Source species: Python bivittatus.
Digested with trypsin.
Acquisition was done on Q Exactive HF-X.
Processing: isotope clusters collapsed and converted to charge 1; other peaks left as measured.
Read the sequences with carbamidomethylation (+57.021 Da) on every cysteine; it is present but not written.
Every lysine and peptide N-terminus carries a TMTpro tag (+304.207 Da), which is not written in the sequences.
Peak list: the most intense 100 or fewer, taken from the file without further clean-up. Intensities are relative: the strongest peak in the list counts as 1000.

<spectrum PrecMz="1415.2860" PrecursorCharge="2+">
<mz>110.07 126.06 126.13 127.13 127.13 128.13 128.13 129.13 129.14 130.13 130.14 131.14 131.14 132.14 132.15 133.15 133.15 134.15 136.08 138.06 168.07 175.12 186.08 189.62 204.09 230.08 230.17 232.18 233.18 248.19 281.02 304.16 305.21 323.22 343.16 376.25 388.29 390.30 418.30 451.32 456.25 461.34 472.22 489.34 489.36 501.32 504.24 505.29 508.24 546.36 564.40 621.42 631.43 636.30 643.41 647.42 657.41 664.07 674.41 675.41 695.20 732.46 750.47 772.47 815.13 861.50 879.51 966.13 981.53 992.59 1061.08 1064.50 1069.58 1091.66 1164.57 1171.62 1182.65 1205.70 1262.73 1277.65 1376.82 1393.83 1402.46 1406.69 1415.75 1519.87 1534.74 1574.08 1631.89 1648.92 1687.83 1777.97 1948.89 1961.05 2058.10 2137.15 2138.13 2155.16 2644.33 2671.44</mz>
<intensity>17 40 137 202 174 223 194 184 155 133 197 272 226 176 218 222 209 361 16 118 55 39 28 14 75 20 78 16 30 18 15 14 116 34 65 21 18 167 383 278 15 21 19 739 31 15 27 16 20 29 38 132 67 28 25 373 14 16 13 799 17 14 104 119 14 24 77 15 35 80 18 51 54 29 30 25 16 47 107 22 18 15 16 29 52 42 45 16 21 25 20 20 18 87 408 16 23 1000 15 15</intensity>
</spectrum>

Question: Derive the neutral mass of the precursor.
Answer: The value is 2828.557 Da, the product of (m/z − 1.00728) and 2.

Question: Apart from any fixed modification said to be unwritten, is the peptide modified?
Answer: Negative.

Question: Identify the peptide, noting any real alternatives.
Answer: IAWPPPSEQGSLGNVLEEGIK (0.99)

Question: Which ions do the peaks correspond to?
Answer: 2155.16 y18, 675.41 b3, 489.34 b2, 2058.10 y17, 418.30 b1, 647.42 a3, 134.15 tag reporter, 451.32 y1, 131.14 tag reporter, 131.14 tag reporter, 128.13 tag reporter, 133.15 tag reporter, 132.15 tag reporter, 133.15 tag reporter, 127.13 tag reporter, 130.14 tag reporter, 128.13 tag reporter, 129.13 tag reporter, 132.14 tag reporter, 127.13 tag reporter, 390.30 a1, 129.14 tag reporter, 126.13 tag reporter, 130.13 tag reporter, 621.42 y3, 772.47 b4, 305.21 whole tag, 1262.73 y9, 750.47 y4, 1961.05 y16, 992.59 y6, 879.51 y5, 1069.58 y18-NH3(2+), 1205.70 y8, 1519.87 y12, 564.40 y2, 1091.66 y7, 636.30 int. PPPSEQ, 861.50 y5-H2O, 2138.13 y18-NH3, 461.34 a2, 508.24 int. PPPSE, 1182.65 b8, 2137.15 y18-H2O, 456.25 int. NVLE, 657.41 b3-H2O, 732.46 y4-H2O

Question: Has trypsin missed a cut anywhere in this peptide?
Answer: No, none.

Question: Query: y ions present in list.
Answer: y1, y2, y3, y4, y5, y6, y7, y8, y9, y12, y16, y17 and y18.

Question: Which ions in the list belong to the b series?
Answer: b1, b2, b3, b4 and b8.